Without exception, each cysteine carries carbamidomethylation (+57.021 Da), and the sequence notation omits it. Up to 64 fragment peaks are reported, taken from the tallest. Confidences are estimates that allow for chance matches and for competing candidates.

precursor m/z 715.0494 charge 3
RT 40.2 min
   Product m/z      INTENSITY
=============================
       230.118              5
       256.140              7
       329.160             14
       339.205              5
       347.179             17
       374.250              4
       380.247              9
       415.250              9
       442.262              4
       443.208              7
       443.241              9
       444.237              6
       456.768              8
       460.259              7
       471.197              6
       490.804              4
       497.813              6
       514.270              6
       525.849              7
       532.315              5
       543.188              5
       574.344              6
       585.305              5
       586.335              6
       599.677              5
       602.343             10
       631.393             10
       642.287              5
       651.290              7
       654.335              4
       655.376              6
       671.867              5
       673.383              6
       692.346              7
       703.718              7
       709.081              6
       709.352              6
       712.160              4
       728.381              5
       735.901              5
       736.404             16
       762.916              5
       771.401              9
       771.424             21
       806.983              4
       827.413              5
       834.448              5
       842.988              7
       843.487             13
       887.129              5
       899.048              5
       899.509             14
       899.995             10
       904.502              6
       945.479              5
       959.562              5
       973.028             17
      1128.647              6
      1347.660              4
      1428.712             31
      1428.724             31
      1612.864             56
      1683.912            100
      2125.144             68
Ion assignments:
mz,ion
374.250,y3+ +AKR
631.393,y6+ +GTV
380.247,y7++ +K
671.867,y12++
735.901,y13++ +Q
771.401,y14++ +A
1612.864,y15+ +A
1683.912,y16+ +A
347.179,b3+ +QAF
460.259,b4+ +I
602.343,b6+ +AA
673.383,b7+ +A
329.160,b3-H2O+
443.241,b4-NH3+
514.270,b5-NH3+
585.305,b6-NH3+
827.413,b16-NH3++
574.344,a6+
Peptide matches:
  QAFIAAAQSFDAYKGTVAKR (0.90)
Precursor error: +2.0 ppm
Intensity explained: 40%
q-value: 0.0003
Taxon: Arabidopsis thaliana
Order not shown by the fragments: Q1-F3, S9-Y13, G15-V17, A18-R20

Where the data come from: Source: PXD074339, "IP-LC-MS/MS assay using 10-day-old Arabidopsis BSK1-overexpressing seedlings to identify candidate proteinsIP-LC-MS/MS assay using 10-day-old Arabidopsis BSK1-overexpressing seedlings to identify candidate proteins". Taxonomy: Arabidopsis thaliana. Conditions of this sample: material: seedlings; time: 10 days; extract: anti-GFP immunoprecipitation. The proteins were cleaved with trypsin. MS2 spectra: CID, acquired on timsTOF Pro.